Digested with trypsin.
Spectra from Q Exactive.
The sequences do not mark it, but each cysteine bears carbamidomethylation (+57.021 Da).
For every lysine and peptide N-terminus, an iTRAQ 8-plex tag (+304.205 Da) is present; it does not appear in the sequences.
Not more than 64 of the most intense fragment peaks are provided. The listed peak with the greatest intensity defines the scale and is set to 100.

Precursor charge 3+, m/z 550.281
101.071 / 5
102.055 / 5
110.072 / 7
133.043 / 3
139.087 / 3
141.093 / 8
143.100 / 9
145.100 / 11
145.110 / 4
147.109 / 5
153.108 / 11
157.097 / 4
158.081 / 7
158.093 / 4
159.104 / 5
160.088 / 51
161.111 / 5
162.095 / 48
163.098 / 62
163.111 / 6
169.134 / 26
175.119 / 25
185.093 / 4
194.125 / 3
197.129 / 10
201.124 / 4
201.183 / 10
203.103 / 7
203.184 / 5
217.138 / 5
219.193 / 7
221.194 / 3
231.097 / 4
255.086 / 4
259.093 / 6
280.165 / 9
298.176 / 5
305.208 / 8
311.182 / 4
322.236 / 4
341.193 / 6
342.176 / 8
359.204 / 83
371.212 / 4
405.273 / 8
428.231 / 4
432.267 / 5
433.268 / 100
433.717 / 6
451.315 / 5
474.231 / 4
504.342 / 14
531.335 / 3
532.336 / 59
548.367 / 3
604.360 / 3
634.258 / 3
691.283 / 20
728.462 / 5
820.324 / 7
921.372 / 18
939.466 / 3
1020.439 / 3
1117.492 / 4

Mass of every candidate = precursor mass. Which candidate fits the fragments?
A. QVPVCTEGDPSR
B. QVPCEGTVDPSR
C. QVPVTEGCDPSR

Answer: C
The counts of b and y ions that match are 9 for A, 7 for B and 12 for C.

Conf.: 99%
Labelled peaks: [(101.07, "immonium Q"), (102.06, "immonium E"), (133.04, "immonium C(cam)"), (157.10, "PS-CO internal"), (158.09, "y1-NH3"), (169.13, "VP-CO internal"), (175.12, "y1"), (185.09, "PS internal"), (197.13, "VP internal"), (201.12, "VT internal"), (203.10, "TE-CO internal"), (231.10, "TE internal"), (280.17, "PVT-H2O internal"), (298.18, "PVT internal"), (341.19, "y3-H2O"), (342.18, "y3-NH3"), (359.20, "y3"), (405.27, "a1"), (433.27, "b1"), (474.23, "y4"), (504.34, "a2"), (532.34, "b2"), (634.26, "y5"), (691.28, "y6"), (728.46, "b4"), (820.32, "y7"), (921.37, "y8"), (1020.44, "y9"), (1117.49, "y10")]